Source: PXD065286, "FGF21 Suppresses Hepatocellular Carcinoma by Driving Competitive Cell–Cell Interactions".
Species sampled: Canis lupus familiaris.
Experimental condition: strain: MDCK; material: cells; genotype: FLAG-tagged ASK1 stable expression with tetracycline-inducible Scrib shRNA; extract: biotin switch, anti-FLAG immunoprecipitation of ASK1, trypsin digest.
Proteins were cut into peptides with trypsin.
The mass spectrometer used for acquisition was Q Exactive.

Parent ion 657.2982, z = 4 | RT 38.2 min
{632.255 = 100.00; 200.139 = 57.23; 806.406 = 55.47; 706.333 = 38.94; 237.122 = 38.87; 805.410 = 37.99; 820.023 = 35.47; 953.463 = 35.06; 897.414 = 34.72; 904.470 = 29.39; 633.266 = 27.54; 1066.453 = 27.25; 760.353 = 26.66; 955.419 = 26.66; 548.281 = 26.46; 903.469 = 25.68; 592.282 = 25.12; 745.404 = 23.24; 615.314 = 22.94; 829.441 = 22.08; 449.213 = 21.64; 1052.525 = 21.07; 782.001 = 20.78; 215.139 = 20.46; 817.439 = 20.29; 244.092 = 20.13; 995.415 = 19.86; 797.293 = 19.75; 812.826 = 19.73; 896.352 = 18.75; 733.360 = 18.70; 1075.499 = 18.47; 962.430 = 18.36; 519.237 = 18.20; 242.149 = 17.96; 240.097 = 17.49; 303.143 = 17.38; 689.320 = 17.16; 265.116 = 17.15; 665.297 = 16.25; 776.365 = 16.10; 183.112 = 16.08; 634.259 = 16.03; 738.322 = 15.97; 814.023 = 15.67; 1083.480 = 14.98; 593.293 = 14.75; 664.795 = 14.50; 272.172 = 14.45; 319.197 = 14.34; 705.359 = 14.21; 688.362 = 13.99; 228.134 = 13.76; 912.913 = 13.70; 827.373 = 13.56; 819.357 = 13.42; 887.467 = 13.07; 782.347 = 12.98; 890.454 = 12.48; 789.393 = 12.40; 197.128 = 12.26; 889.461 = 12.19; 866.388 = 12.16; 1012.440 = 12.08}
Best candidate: AVLYRN[+0.9840]GQVC[+45.9877]FSTQDHKPC[+45.9877]NPR
Estimated confidence: moderate, 80%
Peak annotations: y2 272.172, y7^2 449.213, internal-LYRN[+0.9840] 548.281, y5 632.255, y11^2 664.795, y11^2 iso1 665.297, y12^2 738.322, y6 760.353, y13^2 812.826, y20^3 819.357, y7 897.414, b8 903.469, b8 iso1 904.470, y8-NH3 995.415, y8 1012.440